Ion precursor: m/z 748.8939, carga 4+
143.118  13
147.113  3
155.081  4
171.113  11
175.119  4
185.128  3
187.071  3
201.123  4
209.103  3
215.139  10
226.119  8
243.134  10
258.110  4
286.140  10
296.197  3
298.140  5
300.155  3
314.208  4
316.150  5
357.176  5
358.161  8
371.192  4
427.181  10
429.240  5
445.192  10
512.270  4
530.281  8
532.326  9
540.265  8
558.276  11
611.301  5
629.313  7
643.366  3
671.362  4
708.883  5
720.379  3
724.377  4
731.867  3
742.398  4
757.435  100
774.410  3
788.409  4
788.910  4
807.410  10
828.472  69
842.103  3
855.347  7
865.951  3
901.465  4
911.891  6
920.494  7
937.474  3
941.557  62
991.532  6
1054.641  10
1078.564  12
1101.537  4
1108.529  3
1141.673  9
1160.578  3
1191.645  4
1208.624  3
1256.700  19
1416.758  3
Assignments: 1078.564: y(10) | 807.410: y(7) | 920.494: y(8) | 991.532: y(9) | 708.883: y(14)^2 | 1191.645: y(11) | 901.465: b(19)^2 | 1416.758: y(14) | 147.113: y(1) | 720.379: y(6)
ID: K[Formyl]VADALASAAGHLDDLPGALSALSDLHAHK
ID confidence: 20%
Could also be: KVADALANAAGHLDDLPGALSALSDLHAHK isolated at M+1 10%; other 70%

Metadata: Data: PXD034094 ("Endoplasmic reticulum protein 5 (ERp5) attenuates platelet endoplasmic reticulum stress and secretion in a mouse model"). The biological source of the sample is Mus musculus. Recorded for this sample: genotype: wild type; material: platelet releasate; treatment: thrombin 0.5 U/ml; time: 5 min; sex: male. For digestion, trypsin was used. MS instrument: Q Exactive HF | fragmentation: HCD.